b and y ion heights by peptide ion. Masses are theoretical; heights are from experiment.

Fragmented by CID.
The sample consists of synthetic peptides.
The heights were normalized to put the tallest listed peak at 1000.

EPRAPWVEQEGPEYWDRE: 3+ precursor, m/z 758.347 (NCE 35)
227.103[19] <b2>
276.150[1] <b5++>
303.138[4] <y4++>
304.162[116] <y2>
369.190[67] <b6++>
383.204[17] <b3>
384.669[23] <y5++>
419.188[325] <y3>
449.190[5] <y6++>
454.241[34] <b4>
483.246[43] <b8++>
497.717[549] <y7++>
526.228[335] <y8++>
547.275[150] <b9++>
551.294[12] <b5>
590.749[89] <y9++>
605.268[605] <y4>
611.796[317] <b10++>
640.307[446] <b11++>
654.778[284] <y10++>
719.299[569] <y11++>
737.373[72] <b6>
753.355[1] <b13++>
768.331[454] <y5>
834.886[469] <b14++>
836.441[301] <b7>
861.873[22] <y13++>
897.374[73] <y6>
910.400[111] <y14++>
927.926[280] <b15++>
945.918[45] <y15++>
965.484[167] <b8>
985.439[85] <b16++>
994.427[721] <y7>
1023.969[6] <y16++>
1051.448[1000] <y8>
1063.490[164] <b17++>
1072.495[28] <y17++>
1093.542[89] <b9>
1180.491[218] <y9>
1222.585[130] <b10>
1279.607[128] <b11>
1308.549[82] <y10>
1376.659[1] <b12>
1437.592[56] <y11>
1505.702[1] <b13>
1536.660[2] <y12>

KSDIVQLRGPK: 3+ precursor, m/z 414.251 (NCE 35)
122.586[1] <y2++>
147.113[5] <y1>
151.097[1] <y3++>
166.084[1] <b3++>
216.134[4] <b2>
222.626[1] <b4++>
229.148[3] <y4++>
244.166[5] <y2>
272.160[1] <b5++>
285.690[5] <y5++>
301.187[15] <y3>
331.161[14] <b3>
336.190[1] <b6++>
349.719[17] <y6++>
392.732[2] <b7++>
399.253[47] <y7++>
444.245[17] <b4>
455.795[187] <y8++>
457.288[20] <y4>
470.782[9] <b8++>
499.293[19] <b9++>
513.309[198] <y9++>
543.314[16] <b5>
547.819[44] <b10++>
556.825[1000] <y10++>
570.372[50] <y5>
671.372[3] <b6>
698.431[34] <y6>
784.456[1] <b7>
797.499[9] <y7>
910.583[1] <y8>
940.557[1] <b8>
997.579[1] <b9>